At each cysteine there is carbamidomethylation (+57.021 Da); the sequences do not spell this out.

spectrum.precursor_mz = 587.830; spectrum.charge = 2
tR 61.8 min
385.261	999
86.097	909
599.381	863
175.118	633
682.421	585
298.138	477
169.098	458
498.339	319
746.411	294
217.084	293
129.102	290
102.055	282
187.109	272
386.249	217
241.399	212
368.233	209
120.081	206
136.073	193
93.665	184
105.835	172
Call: VSELM[+15.9949]TLPIR
Probability correct: 0.99
Theoretical neutral mass: 1173.6427 Da | Bonds covered: 6 of 9 | Order taken from the database: V1-S2, E3-L4, P8-I9
Peak labels: 86.10 [Imm-L/I]; 102.06 [Imm-E]; 169.10 [b2-H2O]; 175.12 [y1]; 187.11 [b2]; 298.14 [b3-H2O]; 368.23 [y3-NH3]; 385.26 [y3]; 498.34 [y4]; 599.38 [y5]; 682.42 [y6-CH4SO]; 746.41 [y6]

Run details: Species in the dataset: Streptococcus pneumoniae TIGR4 and Streptococcus pneumoniae D39. Recorded for this sample: strain: TIGR4; genotype: wild type; material: cell lysate; extract: size-exclusion fractions 4-5, >10 kDa, SDS-PAGE band. Enzymatic digestion was performed using trypsin. Acquisition was done on Q Exactive HF.